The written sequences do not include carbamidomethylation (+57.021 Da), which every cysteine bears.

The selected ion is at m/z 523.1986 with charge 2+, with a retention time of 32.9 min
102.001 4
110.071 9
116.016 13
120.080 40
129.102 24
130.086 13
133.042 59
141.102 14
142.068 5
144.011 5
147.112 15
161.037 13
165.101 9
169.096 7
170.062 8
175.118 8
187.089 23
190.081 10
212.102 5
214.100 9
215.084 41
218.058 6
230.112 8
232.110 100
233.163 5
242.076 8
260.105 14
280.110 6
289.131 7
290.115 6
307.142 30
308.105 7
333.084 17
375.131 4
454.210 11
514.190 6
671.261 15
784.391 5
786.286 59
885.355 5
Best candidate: CVDGCFCK [0.99]
Mods: only the fixed ones
Formula: C41H64N12O14S3
Explained intensity: 68%
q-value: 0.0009
Neutral mass: 1044.383 Da
Specificity: one end was not made by the enzyme
Order taken from the database: G4-C5
Ions assigned: Imm-F = 120.080 | y1-H2O = 129.102 | y1-NH3 = 130.086 | a1 = 133.042 | y1 = 147.112 | internal-GC = 218.058 | a2 = 232.110 | b2 = 260.105 | internal-CF-CO = 280.110 | y2-H2O = 289.131 | y2-NH3 = 290.115 | y2 = 307.142 | internal-CF = 308.105 | internal-DGC = 333.084 | b3 = 375.131 | y3 = 454.210 | precursor-H2O^2+ = 514.190 | y5 = 671.261 | y6 = 786.286 | y7 = 885.355

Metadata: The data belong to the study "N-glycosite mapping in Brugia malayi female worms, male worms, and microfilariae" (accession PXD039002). The biological material was derived from Brugia malayi. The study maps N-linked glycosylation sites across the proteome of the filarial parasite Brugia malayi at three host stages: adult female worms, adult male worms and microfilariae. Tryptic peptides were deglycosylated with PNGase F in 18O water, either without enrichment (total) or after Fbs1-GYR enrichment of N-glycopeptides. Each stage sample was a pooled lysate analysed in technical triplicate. Sample details: material: microfilariae; time: microfilariae; treatment: PNGase F deglycosylation in 18O water; extract: total tryptic peptides (no enrichment). Peptides were produced with trypsin as the protease. Mass spectrometer: Q Exactive. Fragmentation method: HCD.